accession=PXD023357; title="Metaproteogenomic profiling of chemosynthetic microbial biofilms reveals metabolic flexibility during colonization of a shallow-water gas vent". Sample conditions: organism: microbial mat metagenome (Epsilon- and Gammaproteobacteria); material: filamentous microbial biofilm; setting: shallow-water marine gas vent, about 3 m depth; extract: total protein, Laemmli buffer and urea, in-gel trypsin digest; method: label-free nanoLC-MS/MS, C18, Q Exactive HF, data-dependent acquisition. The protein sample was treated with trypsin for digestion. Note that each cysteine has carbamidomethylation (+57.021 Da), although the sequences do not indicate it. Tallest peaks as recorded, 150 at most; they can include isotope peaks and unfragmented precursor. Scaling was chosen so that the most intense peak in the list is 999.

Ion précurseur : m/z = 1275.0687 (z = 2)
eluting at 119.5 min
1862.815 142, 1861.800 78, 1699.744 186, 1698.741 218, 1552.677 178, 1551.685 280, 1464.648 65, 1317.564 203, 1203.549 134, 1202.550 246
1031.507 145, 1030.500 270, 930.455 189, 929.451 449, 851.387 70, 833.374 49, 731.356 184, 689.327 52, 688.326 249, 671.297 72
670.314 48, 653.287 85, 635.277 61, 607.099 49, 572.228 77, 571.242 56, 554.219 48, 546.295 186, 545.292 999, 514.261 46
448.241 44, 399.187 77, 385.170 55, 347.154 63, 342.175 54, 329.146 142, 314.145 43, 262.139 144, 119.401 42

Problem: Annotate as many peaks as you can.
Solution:
y2 +DK	262.139
y4 +SV	448.241
y5 +P	545.292
y7 +GE	731.356
y9 +PT	929.451
y10 +T	1030.500
y12 +GD	1202.550
y13 +D	1317.564
y14 +F	1464.648
y15 +S	1551.685
y16 +F	1698.741
y17 +Y	1861.800
b4	347.154
b7 +QNV	688.326
b8 +Y	851.387
b4-18	329.146
b6-18	571.242
b6-17	572.228
b7-18	670.314
b7-17	671.297
b8-18	833.374
internal AQN	314.145
internal QNV	342.175
internal PTGE	385.170
internal PSVD	399.187
y5 13C	546.295
b7 13C	689.327
y9 13C	930.455
y10 13C	1031.507
y12 13C	1203.549
y15 13C	1552.677
y16 13C	1699.744
y17 13C	1862.815

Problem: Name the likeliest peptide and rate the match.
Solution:
1. SSTAQNVYFSFDGDTPTGEPSVDK - 99%

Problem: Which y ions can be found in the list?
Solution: y2, y4, y5, y7, y9, y10, y12, y13, y14, y15, y16 and y17.

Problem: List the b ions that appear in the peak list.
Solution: b4, b7 and b8.